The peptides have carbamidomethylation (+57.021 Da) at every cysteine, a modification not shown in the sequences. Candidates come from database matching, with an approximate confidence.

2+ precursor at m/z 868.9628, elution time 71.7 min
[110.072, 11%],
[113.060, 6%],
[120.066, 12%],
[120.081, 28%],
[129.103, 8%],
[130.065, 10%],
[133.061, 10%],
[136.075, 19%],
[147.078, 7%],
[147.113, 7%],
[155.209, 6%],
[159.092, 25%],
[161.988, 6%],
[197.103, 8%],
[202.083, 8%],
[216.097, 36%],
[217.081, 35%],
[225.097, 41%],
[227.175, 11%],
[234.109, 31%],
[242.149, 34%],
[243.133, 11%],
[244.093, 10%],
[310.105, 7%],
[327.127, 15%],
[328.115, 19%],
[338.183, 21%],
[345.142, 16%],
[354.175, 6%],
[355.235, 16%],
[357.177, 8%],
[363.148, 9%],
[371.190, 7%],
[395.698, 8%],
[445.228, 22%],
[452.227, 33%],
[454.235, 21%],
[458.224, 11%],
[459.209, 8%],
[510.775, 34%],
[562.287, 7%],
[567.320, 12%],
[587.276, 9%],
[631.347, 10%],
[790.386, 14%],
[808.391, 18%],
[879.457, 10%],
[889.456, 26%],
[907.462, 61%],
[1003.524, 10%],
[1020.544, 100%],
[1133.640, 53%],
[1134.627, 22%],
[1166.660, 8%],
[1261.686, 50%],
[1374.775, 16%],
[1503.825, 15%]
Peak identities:
120.066,y1 +T
234.109,y2 +N
363.148,y3 +E
225.097,b2 +SH
338.183,b3 +I
452.227,b4 +N
808.391,b8
907.462,b9 +V
454.235,b9++
1020.544,b10 +L
510.775,b10++
1133.640,b11 +L
567.320,b11++
1261.686,b12 +Q
631.347,b12++
1374.775,b13 +L
1503.825,b14 +E
216.097,y2-H2O
217.081,y2-NH3
345.142,y3-H2O
458.224,y4-H2O
459.209,y4-NH3
587.276,y5-NH3
790.386,b8-H2O
395.698,b8-H2O++
889.456,b9-H2O
445.228,b9-H2O++
1003.524,b10-NH3
197.103,a2
227.175,int(LL)
242.149,int(LQ)
243.133,int(LE)
244.093,int(EN)
355.235,int(LLQ)
357.177,int(LEN)
371.190,int(QLE)
110.072,immonium H
Peptide matches:
* SHINPTGTVLLQLENT	very high, 99%
Modified residues: none
Molecular formula: C75H125N21O26
Precursor error: +0.3 ppm
Share of listed intensity explained: 78%
Bonds covered: 11 of 15
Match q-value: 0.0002
From protein: Alpha-galactosidase A (GLA, P06280)
Organism: Homo sapiens
Termini: one end was not made by the enzyme
Order taken from the database: S1-H2, P5-T8

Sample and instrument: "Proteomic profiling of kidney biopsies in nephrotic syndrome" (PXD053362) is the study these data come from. Sample from Homo sapiens. Sample conditions: material: laser-microdissected kidney biopsy tissue (FFPE); clinical group: idiopathic nephrotic syndrome. Proteins were digested with trypsin. MS/MS on Orbitrap Exploris 480, fragmentation by HCD.